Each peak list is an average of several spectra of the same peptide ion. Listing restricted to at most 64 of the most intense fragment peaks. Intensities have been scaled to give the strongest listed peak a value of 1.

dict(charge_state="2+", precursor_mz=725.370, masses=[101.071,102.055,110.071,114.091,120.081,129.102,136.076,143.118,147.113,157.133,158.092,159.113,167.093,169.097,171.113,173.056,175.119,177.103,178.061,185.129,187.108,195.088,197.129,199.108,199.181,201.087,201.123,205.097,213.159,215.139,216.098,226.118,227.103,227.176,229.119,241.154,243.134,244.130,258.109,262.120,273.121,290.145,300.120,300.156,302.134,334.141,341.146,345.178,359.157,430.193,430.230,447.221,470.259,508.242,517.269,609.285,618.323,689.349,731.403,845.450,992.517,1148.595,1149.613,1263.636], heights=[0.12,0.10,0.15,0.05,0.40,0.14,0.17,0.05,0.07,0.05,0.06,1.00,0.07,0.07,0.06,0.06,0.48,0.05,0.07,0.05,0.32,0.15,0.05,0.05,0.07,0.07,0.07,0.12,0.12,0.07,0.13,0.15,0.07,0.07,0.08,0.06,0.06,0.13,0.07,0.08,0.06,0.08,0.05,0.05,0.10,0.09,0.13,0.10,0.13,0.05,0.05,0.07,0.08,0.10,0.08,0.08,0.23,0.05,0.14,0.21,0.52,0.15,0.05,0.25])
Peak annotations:
- 120.081: imm(F)
- 158.092: y1-17
- 159.113: a2
- 169.097: b2-18
- 173.056: int(DG)
- 175.119: y1
- 187.108: b2
- 197.129: int(LT-18)
- 201.123: int(ID-28)
- 215.139: int(LT)
- 216.098: int(TN)
- 229.119: int(ID)
- 262.120: int(FN)
- 273.121: y2-17
- 290.145: y2
- 302.134: b3
- 341.146: b4-18
- 359.157: b4
- 517.269: y4
- 618.323: y5
- 731.403: y6
- 845.450: y7
- 992.517: y8
- 1148.595: y10
- 1149.613: y10 iso1
- 1263.636: y11
First choice: SVDGVFNLTNIDR
ID confidence: high
Elemental formula: C62H100N18O22; Intensity explained: 61%; Bond coverage: 10 of 12

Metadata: Sample from Escherichia coli. Fragmentation: HCD.